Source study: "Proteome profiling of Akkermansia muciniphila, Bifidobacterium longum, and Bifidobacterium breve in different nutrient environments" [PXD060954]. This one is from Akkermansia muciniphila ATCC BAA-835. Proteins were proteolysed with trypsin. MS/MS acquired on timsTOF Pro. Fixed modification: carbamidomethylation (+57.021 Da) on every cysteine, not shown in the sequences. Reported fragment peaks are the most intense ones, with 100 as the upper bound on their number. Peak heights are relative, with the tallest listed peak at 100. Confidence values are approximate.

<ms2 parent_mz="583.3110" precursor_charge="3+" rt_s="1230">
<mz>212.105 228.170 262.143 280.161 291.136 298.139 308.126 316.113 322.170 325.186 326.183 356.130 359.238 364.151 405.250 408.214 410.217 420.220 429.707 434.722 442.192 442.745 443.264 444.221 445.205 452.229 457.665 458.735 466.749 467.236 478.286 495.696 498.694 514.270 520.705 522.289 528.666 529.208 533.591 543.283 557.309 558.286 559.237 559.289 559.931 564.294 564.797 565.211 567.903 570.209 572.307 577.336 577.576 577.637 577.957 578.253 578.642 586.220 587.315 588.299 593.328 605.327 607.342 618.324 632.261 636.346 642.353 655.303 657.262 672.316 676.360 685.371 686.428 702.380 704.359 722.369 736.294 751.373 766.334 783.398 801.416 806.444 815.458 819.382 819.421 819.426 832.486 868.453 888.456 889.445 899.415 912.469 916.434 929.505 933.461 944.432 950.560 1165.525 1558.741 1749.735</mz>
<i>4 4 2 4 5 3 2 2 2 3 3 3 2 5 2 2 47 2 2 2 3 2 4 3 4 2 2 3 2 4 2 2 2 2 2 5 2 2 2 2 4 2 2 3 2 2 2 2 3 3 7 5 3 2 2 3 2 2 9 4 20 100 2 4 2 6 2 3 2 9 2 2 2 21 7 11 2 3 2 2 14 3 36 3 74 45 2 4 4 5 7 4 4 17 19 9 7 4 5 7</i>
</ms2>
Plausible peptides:
#1 KLYAEPLNPEAFLDK (99%)
Modifications: none
Monoisotopic mass: 1746.9192 Da
Precursor error: -4.6 ppm
Share of listed intensity explained: 58%
Backbone bonds with an ion: 10 of 14
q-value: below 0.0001
Protein: Flavin reductase like domain-containing protein (Amuc_0597, B2UPF7)
Taxon: Akkermansia muciniphila
Neutral mass: 1746.911 Da
Residues the ladder does not order: K1-Y3, A4-E5, F12-L13
Peak assignments: 262.143 -> y2, 298.139 -> internal-AEP, 325.186 -> internal-PLN, 364.151 -> internal-YAE, 405.250 -> b3, 410.217 -> y7^2, 445.205 -> internal-PEAF, 467.236 -> y8^2, 522.289 -> y4, 572.307 -> y10^2, 577.336 -> a5, 577.637 -> parent-17^3, 587.315 -> b5-18, 588.299 -> b5-17, 593.328 -> y5, 605.327 -> b5, 702.380 -> b6, 704.359 -> y6-18, 722.369 -> y6, 801.416 -> b14^2, 815.458 -> b7, 819.426 -> y7, 912.469 -> b8-17, 916.434 -> y8-17, 929.505 -> b8, 933.461 -> y8